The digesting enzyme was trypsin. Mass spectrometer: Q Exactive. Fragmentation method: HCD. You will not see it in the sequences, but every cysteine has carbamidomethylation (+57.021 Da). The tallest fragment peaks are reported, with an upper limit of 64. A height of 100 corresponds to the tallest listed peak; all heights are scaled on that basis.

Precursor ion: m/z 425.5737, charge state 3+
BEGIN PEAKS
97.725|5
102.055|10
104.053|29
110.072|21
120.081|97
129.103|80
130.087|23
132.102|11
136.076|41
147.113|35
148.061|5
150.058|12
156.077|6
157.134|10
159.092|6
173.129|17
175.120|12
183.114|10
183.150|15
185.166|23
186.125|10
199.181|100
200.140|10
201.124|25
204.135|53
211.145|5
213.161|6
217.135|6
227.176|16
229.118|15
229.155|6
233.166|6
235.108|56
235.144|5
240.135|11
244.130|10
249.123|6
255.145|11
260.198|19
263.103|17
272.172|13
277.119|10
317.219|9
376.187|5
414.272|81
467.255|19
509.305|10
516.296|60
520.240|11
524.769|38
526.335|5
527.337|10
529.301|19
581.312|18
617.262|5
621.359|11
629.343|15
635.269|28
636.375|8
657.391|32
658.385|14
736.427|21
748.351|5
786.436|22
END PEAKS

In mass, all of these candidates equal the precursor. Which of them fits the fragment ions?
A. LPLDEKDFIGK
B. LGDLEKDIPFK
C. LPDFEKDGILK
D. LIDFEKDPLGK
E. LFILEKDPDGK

The answer is D.

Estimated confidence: almost certain
Peak assignments:
immonium E	102.055
immonium F	120.081
y1-18	129.103
y1-17	130.087
y1	147.113
int PL-28	183.150
y2-18	186.125
a2	199.181
int ID-28	201.124
y2	204.135
int PL	211.145
b2	227.176
int ID	229.118
int DF-28	235.108
int KD	244.130
int FE-28	249.123
int DF	263.103
int FE	277.119
y3	317.219
int IDF	376.187
y4	414.272
y8(2+)	467.255
int DFEK	520.240
y9(2+)	524.769
y5	529.301
y10(2+)	581.312
y6	657.391
y7	786.436